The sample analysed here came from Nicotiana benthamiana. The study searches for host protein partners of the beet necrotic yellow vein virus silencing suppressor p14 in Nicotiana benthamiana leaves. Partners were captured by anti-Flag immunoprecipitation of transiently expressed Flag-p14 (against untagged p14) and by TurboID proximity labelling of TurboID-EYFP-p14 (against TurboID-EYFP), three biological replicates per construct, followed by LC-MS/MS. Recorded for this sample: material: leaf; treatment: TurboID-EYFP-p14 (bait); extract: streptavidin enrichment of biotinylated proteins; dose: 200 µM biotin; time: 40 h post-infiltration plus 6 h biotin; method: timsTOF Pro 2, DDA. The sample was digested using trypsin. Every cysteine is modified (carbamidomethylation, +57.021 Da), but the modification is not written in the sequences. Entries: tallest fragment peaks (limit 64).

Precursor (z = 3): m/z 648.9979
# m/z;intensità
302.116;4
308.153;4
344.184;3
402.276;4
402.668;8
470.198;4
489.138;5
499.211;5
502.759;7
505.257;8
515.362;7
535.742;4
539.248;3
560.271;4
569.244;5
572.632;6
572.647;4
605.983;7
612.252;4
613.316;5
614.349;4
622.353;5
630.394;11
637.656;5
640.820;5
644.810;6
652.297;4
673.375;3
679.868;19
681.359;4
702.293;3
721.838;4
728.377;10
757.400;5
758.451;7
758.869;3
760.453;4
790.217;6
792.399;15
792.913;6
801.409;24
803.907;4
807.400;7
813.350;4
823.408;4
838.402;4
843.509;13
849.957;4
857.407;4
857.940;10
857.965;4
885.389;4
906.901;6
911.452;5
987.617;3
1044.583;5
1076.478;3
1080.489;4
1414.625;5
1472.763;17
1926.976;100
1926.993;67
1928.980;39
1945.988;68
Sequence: ETLENDEEKVGADIVKR, 99%
Monoisotopic mass: 1943.9800 Da | Matched intensity: 23%
Assignments:
y3 +VKR	402.276
y4 +I	515.362
y5 +D	630.394
y7 +GA	758.451
y11^2	622.353
y12^2 +D	679.868
y13 +N	1472.763
y14^2 +E	801.409
y15^2 +L	857.940
y16^3 +T	605.983
b3 +ETL	344.184
b6 +END	702.293
y13-17^2	728.377
y14-18^2	792.399
b9-18^2	535.742